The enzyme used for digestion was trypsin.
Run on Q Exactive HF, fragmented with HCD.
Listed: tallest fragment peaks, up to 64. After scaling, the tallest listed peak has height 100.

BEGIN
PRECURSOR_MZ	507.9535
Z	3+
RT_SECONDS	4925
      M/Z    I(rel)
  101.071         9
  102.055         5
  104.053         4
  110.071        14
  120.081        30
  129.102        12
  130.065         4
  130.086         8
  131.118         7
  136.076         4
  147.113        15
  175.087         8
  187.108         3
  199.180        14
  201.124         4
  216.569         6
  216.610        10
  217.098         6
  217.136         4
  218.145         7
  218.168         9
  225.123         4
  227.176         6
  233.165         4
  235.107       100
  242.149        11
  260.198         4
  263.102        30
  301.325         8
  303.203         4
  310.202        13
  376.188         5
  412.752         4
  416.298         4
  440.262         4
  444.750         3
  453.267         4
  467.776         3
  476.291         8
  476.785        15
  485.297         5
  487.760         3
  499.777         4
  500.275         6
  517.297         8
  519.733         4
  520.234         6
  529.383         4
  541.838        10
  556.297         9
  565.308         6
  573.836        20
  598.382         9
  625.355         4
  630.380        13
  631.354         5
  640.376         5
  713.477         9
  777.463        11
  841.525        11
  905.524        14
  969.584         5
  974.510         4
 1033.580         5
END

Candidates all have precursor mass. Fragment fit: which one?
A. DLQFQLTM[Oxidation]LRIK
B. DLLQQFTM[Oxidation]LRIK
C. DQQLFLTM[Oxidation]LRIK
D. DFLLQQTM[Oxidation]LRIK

Final answer: D, DFLLQQTM[Oxidation]LRIK. Counting the matched b and y ions gives 5 for A, 5 for B, 5 for C and 13 for D.

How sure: 0.99
Explained peaks:
y1	147.113
y2	260.198
y3	416.298
y4	529.383
y6	777.463
y7	905.524
y7^2+	453.267
y8	1033.580
y8^2+	517.297
y9^2+	573.836
y10^2+	630.380
b2	263.102
b3	376.188
y1-H2O	129.102
y1-NH3	130.086
y7-CH4SO	841.525
y7-NH3^2+	444.750
y8-CH4SO	969.584
y8-CH4SO^2+	485.297
y9-CH4SO^2+	541.838
y10-CH4SO^2+	598.382
a2	235.107
int(LL-CO)	199.180
int(LL)	227.176
int(LQ)	242.149
imm(Q)	101.071
imm(M)	104.053
imm(F)	120.081